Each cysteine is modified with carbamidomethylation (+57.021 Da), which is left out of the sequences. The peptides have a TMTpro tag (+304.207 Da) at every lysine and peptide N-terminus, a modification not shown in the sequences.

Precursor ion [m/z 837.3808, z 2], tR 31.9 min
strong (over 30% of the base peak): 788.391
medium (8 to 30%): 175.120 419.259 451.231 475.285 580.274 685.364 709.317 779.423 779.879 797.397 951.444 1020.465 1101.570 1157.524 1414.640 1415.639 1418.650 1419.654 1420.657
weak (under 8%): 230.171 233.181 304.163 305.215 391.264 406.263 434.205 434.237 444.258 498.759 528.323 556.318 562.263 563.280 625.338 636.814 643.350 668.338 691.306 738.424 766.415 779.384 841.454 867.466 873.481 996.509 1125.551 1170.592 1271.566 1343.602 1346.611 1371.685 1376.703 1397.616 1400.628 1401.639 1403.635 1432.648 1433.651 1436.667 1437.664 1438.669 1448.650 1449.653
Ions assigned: y1 175.120 | y2 304.163 | whole tag 305.215 | a1 391.264 | b1 419.259 | y3-NH3 434.205 | b5-H3PO4(2+) 434.237 | y3 451.231 | b6-H3PO4(2+) 498.759 | a2 528.323 | b2 556.318 | y4-H2O 562.263 | b7-H3PO4(2+) 563.280 | y4 580.274 | b3-H3PO4 625.338 | b8-H3PO4(2+) 636.814 | y5-H2O 691.306 | y5 709.317 | b4-H3PO4 738.424 | prec-H3PO4(2+) 788.391 | b5-H3PO4 867.466 | y7 951.444 | b6-H3PO4 996.509 | y8-H3PO4 1020.465 | b7-H3PO4 1125.551 | y9-H3PO4 1157.524
Sequence: NHS(+79.97)LEEEFER
Chance of being right: 99%
Modifications: phosphorylation on S3
Elemental formula: C62[13C]7H106N17[15N]2O27P
Monoisotopic mass: 1672.7419 Da
Mass error: +3.1 ppm
Explained intensity: 48%
Protein: PEX5-related protein (Pex5l, Q8C437)
Position in protein: 200-209
Species: Mus musculus
Neutral mass: 1672.747 Da
Stretches of unproven order: L4-E5

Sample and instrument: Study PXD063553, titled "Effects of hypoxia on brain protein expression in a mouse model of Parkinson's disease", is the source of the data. organism=Mus musculus. Experimental condition: strain: C57BL/6J; material: substantia nigra; extract: phosphopeptide enrichment (Fe-NTA); method: TMTpro multiplex, Orbitrap LC-MS/MS; mixed conditions: alpha-synuclein monomer or preformed fibril injection, normoxia (21% oxygen) or hypoxia (11% oxygen). The protease here was trypsin. Dissociation method: HCD.